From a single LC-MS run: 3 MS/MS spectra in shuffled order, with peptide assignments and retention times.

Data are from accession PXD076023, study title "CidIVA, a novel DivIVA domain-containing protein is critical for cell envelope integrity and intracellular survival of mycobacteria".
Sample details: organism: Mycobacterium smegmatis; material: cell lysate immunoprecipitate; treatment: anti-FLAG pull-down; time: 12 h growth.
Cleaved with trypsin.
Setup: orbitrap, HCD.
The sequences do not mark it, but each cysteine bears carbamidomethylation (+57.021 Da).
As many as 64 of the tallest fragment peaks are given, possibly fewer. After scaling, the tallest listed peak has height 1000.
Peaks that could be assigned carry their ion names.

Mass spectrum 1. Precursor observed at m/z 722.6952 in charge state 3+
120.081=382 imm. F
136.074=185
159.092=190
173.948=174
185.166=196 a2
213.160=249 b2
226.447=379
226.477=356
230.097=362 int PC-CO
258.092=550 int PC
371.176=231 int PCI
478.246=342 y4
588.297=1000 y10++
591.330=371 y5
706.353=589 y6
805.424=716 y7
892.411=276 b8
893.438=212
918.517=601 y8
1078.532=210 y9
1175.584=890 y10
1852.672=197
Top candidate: VIMQDFTGVPCIVDLATMR (confidence 99%)
RT (min): 54.7

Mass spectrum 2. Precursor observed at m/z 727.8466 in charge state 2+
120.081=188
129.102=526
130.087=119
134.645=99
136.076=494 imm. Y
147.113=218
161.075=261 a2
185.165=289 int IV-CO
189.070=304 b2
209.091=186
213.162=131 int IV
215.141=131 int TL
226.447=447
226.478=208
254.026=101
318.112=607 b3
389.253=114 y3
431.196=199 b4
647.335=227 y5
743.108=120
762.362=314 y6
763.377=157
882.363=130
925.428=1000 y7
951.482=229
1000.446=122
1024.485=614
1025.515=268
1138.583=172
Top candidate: GMEIVYDEETLR (confidence 99%)
RT (min): 36.6

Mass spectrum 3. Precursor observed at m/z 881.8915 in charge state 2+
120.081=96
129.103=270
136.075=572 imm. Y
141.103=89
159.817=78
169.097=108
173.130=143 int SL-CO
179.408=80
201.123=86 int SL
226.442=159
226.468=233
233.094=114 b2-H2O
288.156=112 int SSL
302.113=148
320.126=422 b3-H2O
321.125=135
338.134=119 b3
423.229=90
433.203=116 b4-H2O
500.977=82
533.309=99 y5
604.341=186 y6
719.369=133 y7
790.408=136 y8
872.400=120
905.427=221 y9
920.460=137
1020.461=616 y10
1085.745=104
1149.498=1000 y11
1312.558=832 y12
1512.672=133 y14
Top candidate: YSSLYEDDADASVTAR (confidence 99%)
RT (min): 27.5